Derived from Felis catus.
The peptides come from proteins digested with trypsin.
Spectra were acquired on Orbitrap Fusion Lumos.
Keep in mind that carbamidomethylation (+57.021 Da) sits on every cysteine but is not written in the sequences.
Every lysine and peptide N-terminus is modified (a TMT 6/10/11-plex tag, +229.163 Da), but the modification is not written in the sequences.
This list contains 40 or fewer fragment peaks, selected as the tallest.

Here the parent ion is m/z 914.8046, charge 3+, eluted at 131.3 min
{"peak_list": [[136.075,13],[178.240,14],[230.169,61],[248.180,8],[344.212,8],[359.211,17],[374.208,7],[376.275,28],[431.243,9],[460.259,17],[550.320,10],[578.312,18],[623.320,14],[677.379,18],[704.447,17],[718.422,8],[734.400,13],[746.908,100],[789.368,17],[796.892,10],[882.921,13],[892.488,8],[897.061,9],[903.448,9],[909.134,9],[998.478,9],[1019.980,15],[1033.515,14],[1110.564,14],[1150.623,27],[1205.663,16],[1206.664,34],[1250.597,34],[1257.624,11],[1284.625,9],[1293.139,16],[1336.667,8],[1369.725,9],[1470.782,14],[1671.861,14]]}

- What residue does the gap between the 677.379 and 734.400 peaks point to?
  Measured gap 57.021 versus residue mass 57.021: a match to glycine (G).

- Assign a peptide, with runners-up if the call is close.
  NSFVGWNTDWRPYADQSIK
Confidence: near certain
Also possible: nothing close

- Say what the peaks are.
  y10²⁺ = 746.908; whole tag = 230.169; b9 = 1250.597; y1 = 376.275; y8 = 1150.623; b3 = 578.312; b4 = 677.379; y4 = 704.447; b15²⁺ = 1019.980; y15²⁺ = 1033.515; b5 = 734.400; imm. Y = 136.075; b11²⁺ = 796.892; a3 = 550.320; parent-NH3³⁺ = 909.134; b2 = 431.243; b6-NH3 = 903.448; b1 = 344.212

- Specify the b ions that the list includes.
  b1, b2, b3, b4, b5, b9, b11 and b15.

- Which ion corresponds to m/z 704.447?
  Ion: y4. m/z: 704.447. Corresponds to the last 4 residues (QSIK), charge 1+.

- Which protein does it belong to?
  Angiotensin-converting enzyme 2 (ACE2, Q56H28), residues 601 to 619; the same sequence is also encoded elsewhere (other genes: 1).

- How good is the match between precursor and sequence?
  The m/z should be 914.8062 in theory, so the error is -1.7 ppm.